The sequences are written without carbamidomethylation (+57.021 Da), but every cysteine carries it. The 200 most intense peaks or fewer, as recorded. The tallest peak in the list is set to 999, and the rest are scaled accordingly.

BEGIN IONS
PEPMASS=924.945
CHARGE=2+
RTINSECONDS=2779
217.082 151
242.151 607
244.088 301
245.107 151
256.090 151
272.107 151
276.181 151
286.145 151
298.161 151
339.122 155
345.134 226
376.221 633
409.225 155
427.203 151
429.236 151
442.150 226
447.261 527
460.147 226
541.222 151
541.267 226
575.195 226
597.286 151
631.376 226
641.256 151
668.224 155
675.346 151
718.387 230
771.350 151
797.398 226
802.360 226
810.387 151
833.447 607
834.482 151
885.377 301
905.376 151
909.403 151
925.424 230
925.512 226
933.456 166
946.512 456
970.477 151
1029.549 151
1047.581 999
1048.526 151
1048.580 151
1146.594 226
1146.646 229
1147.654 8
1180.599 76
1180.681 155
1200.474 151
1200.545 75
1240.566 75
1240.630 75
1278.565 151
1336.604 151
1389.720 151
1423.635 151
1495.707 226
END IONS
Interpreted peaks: 376.22 (y3 +TQK), 447.26 (y4 +A), 631.38 (y6 +AI), 833.45 (y8 +DS), 946.51 (y9 +I), 1047.58 (y10 +T), 1146.65 (y11 +V), 1389.72 (y13 +DQ), 345.13 (b3 +DQT), 575.20 (b5 +DD), 1029.55 (y10-18), 442.15 (b4-18), 885.38 (b8-18), 429.24 (internal VTID), 1048.58 (y10 M+1), 1147.65 (y11 M+1)
What it could be: {"DQTDDQVTIDSAIATQK": "near certain"}
Matched intensity: 41%; Bonds covered: 10 of 16; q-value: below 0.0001; Order not fixed by the main ion series: D1-T3, D10-S11, A12-I13, T15-K17

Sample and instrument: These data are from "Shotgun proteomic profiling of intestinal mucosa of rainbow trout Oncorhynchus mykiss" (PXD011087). This sample is of Oncorhynchus mykiss origin. Experimental condition: material: posterior intestinal mucosa; treatment: Yersinia ruckeri biotype 1 (CSF007-82) bath exposure; time: 3 days post exposure; extract: FASP tryptic digest. Cleavage enzyme: trypsin. The experiment used TripleTOF 5600 as its mass spectrometer.